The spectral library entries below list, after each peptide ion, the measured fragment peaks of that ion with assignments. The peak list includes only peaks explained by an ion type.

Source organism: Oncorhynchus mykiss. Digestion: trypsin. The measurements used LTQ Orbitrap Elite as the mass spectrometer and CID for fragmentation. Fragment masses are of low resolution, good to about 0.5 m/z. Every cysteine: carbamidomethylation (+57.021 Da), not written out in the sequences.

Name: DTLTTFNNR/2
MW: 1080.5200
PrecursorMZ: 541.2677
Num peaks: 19
216.99 55 b2
289.18 57 y2
312.21 235 b3-H2O
403.41 316 y3
413.30 92 b4-H2O
424.26 47 y7-H2O^2
431.28 284 b4
433.32 277 y7^2
484.07 72 y8^2
514.40 493 b5-H2O
515.38 28 b5-H2O+i
550.33 519 y4
651.33 720 y5
661.35 116 b6-H2O
679.33 117 b6
752.46 999 y6
793.52 37 b7
865.56 226 y7
907.53 24 b8
Certainty: secure, 99%

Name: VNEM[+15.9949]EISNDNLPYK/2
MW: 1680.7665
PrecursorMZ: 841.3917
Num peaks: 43
310.32 31 y2
389.32 33 y3-H2O
407.29 999 y3
408.44 151 y3+i
520.46 109 y4
521.37 34 y4+i
619.39 62 b5
634.40 84 y5
714.49 67 b6-H2O
715.39 89 b6-NH3
716.28 34 b6-NH3+i
732.30 299 b6
733.44 73 b6+i
735.21 99 y12^2
749.55 91 y6
801.43 55 b7-H2O
802.57 30 b7-H2O+i
819.45 53 b7
832.55 83 prec-H2O^2
863.59 150 y7
916.31 36 b8-NH3
950.53 649 y8
951.57 335 y8+i
1046.62 27 y9-NH3
1048.36 32 b9
1049.47 26 b9+i
1063.55 162 y9
1064.60 67 y9+i
1145.51 54 b10-NH3
1146.51 28 b10-NH3+i
1162.46 46 b10
1192.54 119 y10
1193.66 49 y10+i
1257.56 120 b11-H2O
1258.55 439 b11-NH3
1259.56 216 b11-NH3+i
1275.53 779 b11
1276.60 509 b11+i
1339.71 86 y11
1340.70 40 y11+i
1518.74 44 b13-NH3
1535.69 62 b13
1536.72 62 b13+i
Certainty: secure, 99%

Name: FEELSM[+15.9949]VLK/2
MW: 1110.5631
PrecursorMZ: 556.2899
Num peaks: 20
249.09 194 a2
260.23 31 y2
277.15 342 b2
359.30 30 y3
406.21 121 b3
491.38 24 a4
506.35 68 y4
519.34 113 b4
547.40 157 prec-H2O^2
593.38 323 y5
594.49 17 y5+i
706.44 280 y6
707.45 25 y6+i
817.52 40 y7-H2O
834.51 45 b7-H2O
835.59 999 y7
836.59 121 y7+i
852.32 47 b7
965.51 164 b8
966.63 33 b8+i
Certainty: secure, 99%